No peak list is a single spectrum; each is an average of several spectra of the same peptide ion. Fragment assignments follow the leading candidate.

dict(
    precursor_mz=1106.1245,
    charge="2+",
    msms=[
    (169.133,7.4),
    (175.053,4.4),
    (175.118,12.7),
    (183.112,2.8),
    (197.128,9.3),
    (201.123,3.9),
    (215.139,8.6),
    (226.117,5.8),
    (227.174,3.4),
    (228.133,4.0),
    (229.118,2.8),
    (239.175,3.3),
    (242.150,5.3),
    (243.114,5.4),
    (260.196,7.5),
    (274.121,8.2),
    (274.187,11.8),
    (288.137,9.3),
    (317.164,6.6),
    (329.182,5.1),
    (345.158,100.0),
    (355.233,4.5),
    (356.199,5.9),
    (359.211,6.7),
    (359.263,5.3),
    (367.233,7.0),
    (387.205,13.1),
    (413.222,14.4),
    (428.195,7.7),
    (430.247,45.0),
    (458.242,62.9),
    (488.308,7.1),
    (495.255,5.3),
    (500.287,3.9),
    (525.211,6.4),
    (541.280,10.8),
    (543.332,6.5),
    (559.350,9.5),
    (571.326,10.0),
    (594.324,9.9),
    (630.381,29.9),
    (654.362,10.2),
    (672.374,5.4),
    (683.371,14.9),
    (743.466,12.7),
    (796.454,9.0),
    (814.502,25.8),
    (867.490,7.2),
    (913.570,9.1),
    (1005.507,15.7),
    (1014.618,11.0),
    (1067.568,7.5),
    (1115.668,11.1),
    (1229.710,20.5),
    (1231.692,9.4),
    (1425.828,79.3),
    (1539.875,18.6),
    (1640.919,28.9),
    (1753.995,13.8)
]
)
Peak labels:
260.20	y(2) +LK
359.26	y(3) +V
488.31	y(4) +E
559.35	y(5) +A
630.38	y(6) +A
743.47	y(7) +I
814.50	y(8) +A
913.57	y(9) +V
1014.62	y(10) +T
1115.67	y(11) +T
1229.71	y(12) +N
1425.83	y(14) +PV
1539.88	y(15) +N
1640.92	y(16) +T
1754.00	y(17) +I
175.05	b(2) +AC
288.14	b(3) +I
345.16	b(4) +G
458.24	b(5) +I
571.33	b(6) +I
672.37	b(7) +T
654.36	b(7)-H2O
317.16	a(4)
430.25	a(5)
543.33	a(6)
169.13	PV-CO internal
183.11	TV-H2O internal
197.13	PV internal
201.12	TV internal
215.14	IT internal
227.17	II internal
229.12	EV internal
274.12	CIG internal
329.18	ITN internal
355.23	VAIA internal
387.21	CIGI internal
Candidate: ACIGIITNPVNTTVAIAAEVLK 0.99
Modifications: none
Elemental formula: C98H171N25O30S
Calculated mass: 2210.2344 Da
Backbone bonds with an ion: 18 of 21
Protein match: Malate dehydrogenase (mdh, P61889)
Location: 112-133
Residues the ladder does not order: A1-C2, P9-V10, L21-K22

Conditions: Organism: Escherichia coli. Tandem mass spectra were obtained by HCD.